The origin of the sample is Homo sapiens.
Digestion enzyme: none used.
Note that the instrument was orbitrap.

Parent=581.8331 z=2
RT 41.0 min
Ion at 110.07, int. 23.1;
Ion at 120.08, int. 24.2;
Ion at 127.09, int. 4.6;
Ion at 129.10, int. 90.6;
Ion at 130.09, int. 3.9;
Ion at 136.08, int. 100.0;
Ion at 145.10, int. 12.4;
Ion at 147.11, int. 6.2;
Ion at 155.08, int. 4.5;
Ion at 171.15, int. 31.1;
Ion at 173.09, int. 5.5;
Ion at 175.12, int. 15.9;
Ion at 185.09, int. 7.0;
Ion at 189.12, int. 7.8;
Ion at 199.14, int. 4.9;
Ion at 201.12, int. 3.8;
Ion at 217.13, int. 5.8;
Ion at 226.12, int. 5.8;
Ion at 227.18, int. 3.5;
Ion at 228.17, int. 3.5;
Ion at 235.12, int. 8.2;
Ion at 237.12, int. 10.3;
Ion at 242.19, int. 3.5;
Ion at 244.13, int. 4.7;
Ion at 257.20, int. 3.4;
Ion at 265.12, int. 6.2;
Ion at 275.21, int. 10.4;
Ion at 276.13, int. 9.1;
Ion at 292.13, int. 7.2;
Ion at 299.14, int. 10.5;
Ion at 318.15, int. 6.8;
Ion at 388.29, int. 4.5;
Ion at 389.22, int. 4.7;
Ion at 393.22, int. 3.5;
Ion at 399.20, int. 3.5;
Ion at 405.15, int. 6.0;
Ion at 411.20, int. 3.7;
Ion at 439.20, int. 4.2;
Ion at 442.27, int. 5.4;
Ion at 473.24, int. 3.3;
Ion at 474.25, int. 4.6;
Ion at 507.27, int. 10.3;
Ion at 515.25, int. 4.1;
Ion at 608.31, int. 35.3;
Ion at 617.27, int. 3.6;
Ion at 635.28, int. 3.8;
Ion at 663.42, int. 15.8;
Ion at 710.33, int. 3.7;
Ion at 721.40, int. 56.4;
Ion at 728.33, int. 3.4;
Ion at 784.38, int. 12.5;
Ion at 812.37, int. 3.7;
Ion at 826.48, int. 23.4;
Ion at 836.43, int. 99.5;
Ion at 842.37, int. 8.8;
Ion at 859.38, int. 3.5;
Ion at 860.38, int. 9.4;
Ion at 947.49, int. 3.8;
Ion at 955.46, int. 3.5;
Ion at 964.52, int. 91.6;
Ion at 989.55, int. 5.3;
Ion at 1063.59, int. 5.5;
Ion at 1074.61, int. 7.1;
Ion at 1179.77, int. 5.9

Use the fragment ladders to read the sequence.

The precursor ion at m/z 581.8331 carries charge 2+, so its neutral mass is 1161.652 Da.

The y-ion series, read from the C-terminus, with a start of 19.018 (water plus a proton):
y1 175.12: +156.10 = R
y3 393.22: +218.10 = possibly A + F
y4 507.27: +114.05 = N
y5 608.31: +101.04 = T
y6 721.40: +113.09 = L/I
y7 836.43: +115.03 = D
y8 964.52: +128.09 = K
y9 1063.59: +99.07 = V
Difference between MH+ and the last y ion: 99.07 = V

b ladder (N-terminus first), start = proton (1.007):
b2 199.14: +198.13 = possibly V + V
b4 442.27: +243.13 = possibly D + K, or R + S

Sequence with mass gaps: VVKDLTN(218.10 Da)R. Each L may be isoleucine.

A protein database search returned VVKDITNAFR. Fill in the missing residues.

AF accounts for the 218.10 gap (calc. 218.106).
Whole peptide: calculated 1161.651 Da, measured 1161.652.

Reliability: high
Peak assignments:
- 120.08: F immonium
- 171.15: a2
- 175.12: y1
- 199.14: b2
- 228.17: int(VK)
- 244.13: int(KD)
- 393.22: y3
- 442.27: b4
- 474.25: y8-NH3²⁺
- 507.27: y4
- 608.31: y5
- 721.40: y6
- 836.43: y7
- 947.49: y8-NH3
- 964.52: y8
- 1063.59: y9
Another precursor seems to contribute: ATYYGAFIKK (2+, m/z 581.32): y1 147.11, b2 173.09, y2 275.21, y3 388.29, y6 663.42, y7 826.48, y8 989.55